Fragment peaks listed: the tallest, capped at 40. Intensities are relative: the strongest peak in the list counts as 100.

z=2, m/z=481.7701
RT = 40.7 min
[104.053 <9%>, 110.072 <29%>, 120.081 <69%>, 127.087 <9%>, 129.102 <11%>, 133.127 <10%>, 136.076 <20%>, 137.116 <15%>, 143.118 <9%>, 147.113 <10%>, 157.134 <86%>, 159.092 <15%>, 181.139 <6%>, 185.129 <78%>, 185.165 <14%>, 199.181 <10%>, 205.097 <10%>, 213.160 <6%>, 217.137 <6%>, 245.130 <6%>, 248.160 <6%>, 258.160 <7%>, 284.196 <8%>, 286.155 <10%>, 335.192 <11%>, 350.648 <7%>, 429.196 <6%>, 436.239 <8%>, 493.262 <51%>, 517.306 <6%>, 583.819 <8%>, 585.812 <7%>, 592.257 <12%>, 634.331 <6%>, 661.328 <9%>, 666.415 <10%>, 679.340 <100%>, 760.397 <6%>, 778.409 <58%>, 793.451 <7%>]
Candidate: ALVWGTSTK
P(correct): 99%
Chemical formula: C44H71N11O13; Calculated monoisotopic mass: 961.5233 Da; Error: +2.5 ppm; Intensity explained: 64%; Residues whose order the peaks leave open: A1-L2
Annotated peaks:
y1-H2O	129.102
y1	147.113
a2	157.134
W immonium	159.092
b2	185.129
internal LV-CO	185.165
internal LV	213.160
y2	248.160
internal VW-CO	258.160
b3	284.196
internal VW	286.155
y3	335.192
y4	436.239
y5	493.262
y6-H2O	661.328
y6	679.340
y7-H2O	760.397
y7	778.409

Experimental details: Derived from Homo sapiens. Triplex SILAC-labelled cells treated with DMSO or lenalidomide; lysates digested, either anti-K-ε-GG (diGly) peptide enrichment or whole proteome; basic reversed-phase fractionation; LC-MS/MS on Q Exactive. Sample conditions: extract: whole proteome; method: triplex SILAC (light/medium/heavy), basic reversed-phase fractionation, Q Exactive; silac mix: light DMSO, medium lenalidomide 1 uM, heavy lenalidomide 10 uM; fraction: 09. Fragmentation mode: HCD.